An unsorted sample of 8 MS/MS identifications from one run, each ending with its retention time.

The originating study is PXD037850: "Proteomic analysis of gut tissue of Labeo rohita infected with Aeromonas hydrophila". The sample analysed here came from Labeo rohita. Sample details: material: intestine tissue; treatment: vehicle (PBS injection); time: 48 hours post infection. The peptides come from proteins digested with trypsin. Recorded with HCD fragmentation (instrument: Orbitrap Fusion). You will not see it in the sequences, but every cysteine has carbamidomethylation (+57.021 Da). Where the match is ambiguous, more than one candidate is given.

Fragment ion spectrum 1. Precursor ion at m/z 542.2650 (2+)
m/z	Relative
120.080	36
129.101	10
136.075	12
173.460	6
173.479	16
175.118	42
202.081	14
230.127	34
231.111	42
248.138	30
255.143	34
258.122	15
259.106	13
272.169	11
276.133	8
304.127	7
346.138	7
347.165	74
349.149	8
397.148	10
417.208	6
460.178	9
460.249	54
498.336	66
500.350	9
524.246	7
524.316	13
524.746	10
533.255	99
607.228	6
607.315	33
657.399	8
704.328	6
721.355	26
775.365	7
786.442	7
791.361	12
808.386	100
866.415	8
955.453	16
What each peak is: 175.118 is y1, 347.165 is y3, 460.249 is y4, 607.315 is y5, 721.355 is y6, 808.386 is y7, 955.453 is y8, 276.133 is b2, 704.328 is y6-NH3, 791.361 is y7-NH3, 258.122 is b2-H2O, 259.106 is b2-NH3, 346.138 is b3-NH3, 460.178 is b4-NH3, 248.138 is a2, 533.255 is parent-H2O^2, 202.081 is internal-SN, 349.149 is internal-FSN, 120.080 is imm(F)
Ranking:
1) QFSNFLGDR - 0.99
Retention time: 57.6 min

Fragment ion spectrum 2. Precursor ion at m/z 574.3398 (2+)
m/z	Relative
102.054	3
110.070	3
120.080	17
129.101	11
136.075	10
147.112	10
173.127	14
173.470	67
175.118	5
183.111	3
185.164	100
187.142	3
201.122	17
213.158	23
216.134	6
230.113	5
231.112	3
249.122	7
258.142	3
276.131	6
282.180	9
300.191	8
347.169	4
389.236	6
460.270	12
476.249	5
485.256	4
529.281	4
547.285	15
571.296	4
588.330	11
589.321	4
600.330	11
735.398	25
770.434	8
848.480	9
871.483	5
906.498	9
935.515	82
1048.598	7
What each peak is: 147.112 is y1, 389.236 is y3, 460.270 is y4, 588.330 is y5, 735.398 is y6, 848.480 is y7, 935.515 is y8, 1048.598 is y9, 213.158 is b2, 300.191 is b3, 129.101 is y1-H2O, 258.142 is y2-H2O, 282.180 is b3-H2O, 185.164 is a2, 173.127 is internal-IS-CO, 183.111 is internal-IS-H2O, 201.122 is internal-IS, 276.131 is internal-FQ, 347.169 is internal-FQA, 476.249 is internal-SLFQ, 102.054 is imm(E), 120.080 is imm(F)
Ranking:
1) VISLFQAIEK - 0.99
Retention time: 76.9 min

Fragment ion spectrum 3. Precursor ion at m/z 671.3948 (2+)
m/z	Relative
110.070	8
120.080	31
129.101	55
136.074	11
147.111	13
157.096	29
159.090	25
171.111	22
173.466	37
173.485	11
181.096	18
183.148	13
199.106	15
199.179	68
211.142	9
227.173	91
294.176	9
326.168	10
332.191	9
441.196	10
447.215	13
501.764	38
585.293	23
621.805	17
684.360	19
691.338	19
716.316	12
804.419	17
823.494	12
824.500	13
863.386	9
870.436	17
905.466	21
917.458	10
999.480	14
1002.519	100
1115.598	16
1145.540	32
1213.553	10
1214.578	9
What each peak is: 147.111 is y1, 332.191 is y3, 447.215 is y4, 691.338 is y6, 804.419 is y7, 905.466 is y8, 1002.519 is y9, 501.764 is y9^2, 1115.598 is y10, 227.173 is b2, 129.101 is y1-H2O, 199.179 is a2, 171.111 is internal-PT-CO, 181.096 is internal-PT-H2O, 183.148 is internal-IP-CO, 199.106 is internal-PT, 211.142 is internal-IP
Ranking:
1) LIIPTIMIDGQK - 0.99
Retention time: 83.2 min

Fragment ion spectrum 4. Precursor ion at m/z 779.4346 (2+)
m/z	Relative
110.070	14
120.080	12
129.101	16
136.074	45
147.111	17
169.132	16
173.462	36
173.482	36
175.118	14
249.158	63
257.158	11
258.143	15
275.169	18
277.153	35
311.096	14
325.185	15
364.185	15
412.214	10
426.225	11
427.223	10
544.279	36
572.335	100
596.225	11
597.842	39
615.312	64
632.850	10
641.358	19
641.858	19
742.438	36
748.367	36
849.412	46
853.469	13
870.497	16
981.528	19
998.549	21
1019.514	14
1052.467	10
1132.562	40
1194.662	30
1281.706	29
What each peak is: 147.111 is y1, 275.169 is y2, 572.335 is y5, 742.438 is y7, 870.497 is y8, 998.549 is y9, 1194.662 is y11, 597.842 is y11^2, 1281.706 is y12, 641.358 is y12^2, 277.153 is b2, 364.185 is b3, 129.101 is y1-H2O, 257.158 is y2-H2O, 258.143 is y2-NH3, 853.469 is y8-NH3, 981.528 is y9-NH3, 632.850 is y12-NH3^2, 249.158 is a2, 325.185 is internal-PVQ, 412.214 is internal-SPVQ, 427.223 is internal-QQGI, 136.074 is imm(Y), 641.858 is y12^2 13C
Ranking:
1) YISPVQQGIPTVQK - 0.99
Retention time: 57.6 min

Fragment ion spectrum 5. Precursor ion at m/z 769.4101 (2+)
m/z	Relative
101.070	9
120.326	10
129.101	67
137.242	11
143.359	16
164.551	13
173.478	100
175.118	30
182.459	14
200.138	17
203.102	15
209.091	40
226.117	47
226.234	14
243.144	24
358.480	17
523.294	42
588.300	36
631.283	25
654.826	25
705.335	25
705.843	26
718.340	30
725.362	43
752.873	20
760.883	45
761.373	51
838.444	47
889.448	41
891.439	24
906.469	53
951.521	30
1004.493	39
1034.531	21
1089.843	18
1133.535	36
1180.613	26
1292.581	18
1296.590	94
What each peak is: 175.118 is y1, 588.300 is y5, 725.362 is y6, 838.444 is y7, 951.521 is y8, 1180.613 is y10, 654.826 is y11^2, 1004.493 is b9-NH3, 1133.535 is b10-NH3, 760.883 is parent-NH3^2, 101.070 is imm(Q)
Ranking:
1) KTQNDIIHAENVR - 0.99
Retention time: 27.0 min

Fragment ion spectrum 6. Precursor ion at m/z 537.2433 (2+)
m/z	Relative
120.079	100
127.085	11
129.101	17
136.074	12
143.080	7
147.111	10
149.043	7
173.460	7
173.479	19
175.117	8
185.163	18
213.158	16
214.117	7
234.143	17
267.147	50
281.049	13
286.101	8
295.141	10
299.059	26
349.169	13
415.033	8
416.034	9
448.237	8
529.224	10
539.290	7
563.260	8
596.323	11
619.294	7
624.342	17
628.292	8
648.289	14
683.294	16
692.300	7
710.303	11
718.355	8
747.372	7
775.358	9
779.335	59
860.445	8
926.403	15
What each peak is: 147.111 is y1, 234.143 is y2, 349.169 is y3, 448.237 is y4, 563.260 is y5, 692.300 is y6, 779.335 is y7, 926.403 is y8, 295.141 is b2, 129.101 is y1-H2O, 267.147 is a2, 120.079 is imm(F)
Ranking:
1) FFSEDVDSK - 0.99
Probable second peptide in the scan: RGIPAEPLFVGHCR (3+, m/z 536.95): 175.117 is y1, 529.224 is y4, 624.342 is b6, 628.292 is y5, 775.358 is y6
Retention time: 44.6 min

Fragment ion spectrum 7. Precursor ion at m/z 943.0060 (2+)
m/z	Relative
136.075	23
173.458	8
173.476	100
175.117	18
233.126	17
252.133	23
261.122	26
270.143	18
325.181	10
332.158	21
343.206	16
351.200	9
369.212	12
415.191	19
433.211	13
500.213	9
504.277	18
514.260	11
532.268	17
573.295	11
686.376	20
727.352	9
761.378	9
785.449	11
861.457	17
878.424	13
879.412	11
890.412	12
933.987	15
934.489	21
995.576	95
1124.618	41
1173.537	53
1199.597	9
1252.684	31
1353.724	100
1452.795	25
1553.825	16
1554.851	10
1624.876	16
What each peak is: 175.117 is y1, 343.206 is y3, 573.295 is y5, 686.376 is y6, 785.449 is y7, 995.576 is y9, 1124.618 is y10, 1252.684 is y11, 1353.724 is y12, 1452.795 is y13, 1553.825 is y14, 1624.876 is y15, 861.457 is y16^2, 261.122 is b2, 332.158 is b3, 433.211 is b4, 532.268 is b5, 761.378 is b7, 890.412 is b8, 415.191 is b4-H2O, 514.260 is b5-H2O, 233.126 is a2, 504.277 is a5, 933.987 is parent-H2O^2, 934.489 is parent-NH3^2, 252.133 is internal-PAT-H2O, 270.143 is internal-PAT, 369.212 is internal-PATV, 136.075 is imm(Y)
Ranking:
1) YPATVTQEPLVLTEPAR - 0.99
Retention time: 69.3 min

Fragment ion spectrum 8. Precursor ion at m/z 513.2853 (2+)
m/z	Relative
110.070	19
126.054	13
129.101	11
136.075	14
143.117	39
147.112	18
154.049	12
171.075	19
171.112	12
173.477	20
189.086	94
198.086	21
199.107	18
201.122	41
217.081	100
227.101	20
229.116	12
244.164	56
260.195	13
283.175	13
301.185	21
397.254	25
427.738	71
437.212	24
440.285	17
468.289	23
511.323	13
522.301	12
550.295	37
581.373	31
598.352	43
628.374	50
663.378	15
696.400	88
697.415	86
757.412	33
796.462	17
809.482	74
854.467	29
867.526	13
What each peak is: 147.112 is y1, 260.195 is y2, 397.254 is y3, 468.289 is y4, 581.373 is y5, 696.400 is y6, 809.482 is y7, 217.081 is b2, 129.101 is y1-H2O, 189.086 is a2, 437.212 is internal-DLAH, 110.070 is imm(H)
Ranking:
1) SEIDLAHIK - 0.99
Probable second peptide in the scan: GTGIVSAPVPK (2+, m/z 513.30): 244.164 is y2, 440.285 is y4, 511.323 is y5, 598.352 is y6, 697.415 is y7, 867.526 is y9
Retention time: 43.3 min